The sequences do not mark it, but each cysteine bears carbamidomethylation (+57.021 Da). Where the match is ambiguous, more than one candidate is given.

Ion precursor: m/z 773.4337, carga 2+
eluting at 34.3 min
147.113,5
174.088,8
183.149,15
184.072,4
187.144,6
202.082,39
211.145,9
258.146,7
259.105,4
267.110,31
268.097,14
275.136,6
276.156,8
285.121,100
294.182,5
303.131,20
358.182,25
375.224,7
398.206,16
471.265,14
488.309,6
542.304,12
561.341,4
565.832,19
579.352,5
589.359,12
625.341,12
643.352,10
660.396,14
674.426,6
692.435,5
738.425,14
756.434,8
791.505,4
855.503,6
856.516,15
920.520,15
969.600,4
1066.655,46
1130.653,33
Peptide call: NSTLPIM[Oxidation]IATLVEK [99%]
Formula: C68H120N16O22S
Precursor mass error: +2.9 ppm
Explained intensity: 79%
Bond coverage: 10 of 13
Species: Fusobacterium nucleatum
Measured neutral mass: 1544.853 Da
Peak labels:
147.113,5 y1
174.088,8 a2
183.149,15 int LP-CO
184.072,4 b2-H2O
187.144,6 n/a
202.082,39 b2
211.145,9 int LP
258.146,7 y2-H2O
259.105,4 n/a
267.110,31 n/a
268.097,14 n/a
275.136,6 a3
276.156,8 y2
285.121,100 b3-H2O
294.182,5 n/a
303.131,20 b3
358.182,25 int PIM[Oxidation]
375.224,7 y3
398.206,16 b4-H2O
471.265,14 int LPIM[Oxidation]
488.309,6 y4
542.304,12 int PIM[Oxidation]IA
561.341,4 n/a
565.832,19 y10(2+)
579.352,5 n/a
589.359,12 y5
625.341,12 n/a
643.352,10 int PIM[Oxidation]IAT
660.396,14 y6
674.426,6 n/a
692.435,5 n/a
738.425,14 n/a
756.434,8 n/a
791.505,4 n/a
855.503,6 n/a
856.516,15 y8-CH4SO
920.520,15 y8
969.600,4 y9-CH4SO
1066.655,46 y10-CH4SO
1130.653,33 y10

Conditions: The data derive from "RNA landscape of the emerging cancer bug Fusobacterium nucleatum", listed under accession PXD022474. The sample was prepared from Fusobacterium nucleatum subsp. nucleatum ATCC 23726. Digested with trypsin. Fragmentation by HCD; spectra measured on Orbitrap Fusion.